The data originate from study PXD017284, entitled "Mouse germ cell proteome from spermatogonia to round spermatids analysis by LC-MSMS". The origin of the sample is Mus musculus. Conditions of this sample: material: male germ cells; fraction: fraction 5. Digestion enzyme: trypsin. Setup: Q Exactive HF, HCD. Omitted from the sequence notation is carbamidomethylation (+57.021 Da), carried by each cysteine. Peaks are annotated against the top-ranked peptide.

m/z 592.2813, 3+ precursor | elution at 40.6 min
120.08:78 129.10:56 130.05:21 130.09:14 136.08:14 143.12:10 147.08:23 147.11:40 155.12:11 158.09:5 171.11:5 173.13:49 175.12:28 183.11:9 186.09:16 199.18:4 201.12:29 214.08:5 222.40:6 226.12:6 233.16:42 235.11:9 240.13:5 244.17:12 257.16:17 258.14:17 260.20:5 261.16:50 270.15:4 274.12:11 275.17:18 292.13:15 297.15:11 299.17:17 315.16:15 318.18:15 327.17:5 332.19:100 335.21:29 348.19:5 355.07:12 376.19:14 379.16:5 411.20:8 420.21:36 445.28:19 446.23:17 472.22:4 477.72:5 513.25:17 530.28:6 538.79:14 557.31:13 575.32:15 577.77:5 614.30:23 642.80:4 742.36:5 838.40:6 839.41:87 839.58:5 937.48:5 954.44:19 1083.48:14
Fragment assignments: 175.12 = y1 +R, 376.19 = y3 +SN, 513.25 = y4 +H, 614.30 = y5 +T, 742.36 = y6 +Q, 839.41 = y7 +P, 420.21 = y7++, 954.44 = y8 +D, 477.72 = y8++, 1083.48 = y9 +E, 201.12 = b2 +LS, 158.09 = y1-NH3, 411.20 = y7-H2O++, 183.11 = b2-H2O, 270.15 = b3-H2O, 327.17 = b4-H2O, 173.13 = a2, 274.12 = int SGF-H2O, 292.13 = int SGF, 379.16 = int SSGF, 120.08 = immonium F
Hits:
* LSSGFSLEDPQTHSNR	99%
Formula: C74H115N23O28
Mass error: -3.4 ppm
Cleavages seen: 9 of 15
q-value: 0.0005
Source protein: Heat shock protein HSP 90-beta (Hsp90ab1, P11499)
Residues: 664-679
Organism: Mus musculus
Observed mass: 1773.822 Da
Peptide ends: one end was not made by the enzyme
Order not shown by the fragments: L1-S2, S3-L7, S14-N15